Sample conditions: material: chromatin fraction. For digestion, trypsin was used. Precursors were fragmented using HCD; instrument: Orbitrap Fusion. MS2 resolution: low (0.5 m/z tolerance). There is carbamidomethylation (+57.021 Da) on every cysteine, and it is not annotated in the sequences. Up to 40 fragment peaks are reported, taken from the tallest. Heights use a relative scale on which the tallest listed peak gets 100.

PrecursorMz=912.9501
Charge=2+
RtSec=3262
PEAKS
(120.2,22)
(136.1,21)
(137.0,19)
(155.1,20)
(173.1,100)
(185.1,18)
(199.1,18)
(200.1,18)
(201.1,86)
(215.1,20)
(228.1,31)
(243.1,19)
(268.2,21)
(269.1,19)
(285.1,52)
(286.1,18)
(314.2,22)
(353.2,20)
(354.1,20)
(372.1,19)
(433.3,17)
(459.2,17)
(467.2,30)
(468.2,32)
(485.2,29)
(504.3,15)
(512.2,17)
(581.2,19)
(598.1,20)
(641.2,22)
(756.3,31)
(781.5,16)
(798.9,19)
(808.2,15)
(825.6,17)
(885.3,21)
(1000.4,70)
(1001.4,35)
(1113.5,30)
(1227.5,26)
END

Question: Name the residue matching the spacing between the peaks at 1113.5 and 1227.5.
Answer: Delta = 114.0; match: asparagine (N) (residue mass 114.0).

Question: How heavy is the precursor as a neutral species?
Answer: The value is 1823.886 Da, the product of (m/z − 1.00728) and 2.

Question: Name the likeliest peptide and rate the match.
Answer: {"SIINGINIDEDDEEIK(+8)": "99%"}

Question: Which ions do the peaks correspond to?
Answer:
mz,ion
155.1,y1
268.2,y2
641.2,y5
756.3,y6
885.3,y7
1000.4,y8
1113.5,y9
1227.5,y10
201.1,b2
314.2,b3
485.2,b5
825.6,b8
467.2,b5-H2O
468.2,b5-NH3
581.2,b6-NH3
173.1,a2
1001.4,y8 isotope

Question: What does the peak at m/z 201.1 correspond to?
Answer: m/z 201.1 is assigned as b2, that is, the first 2 residues (SI), charge 1+.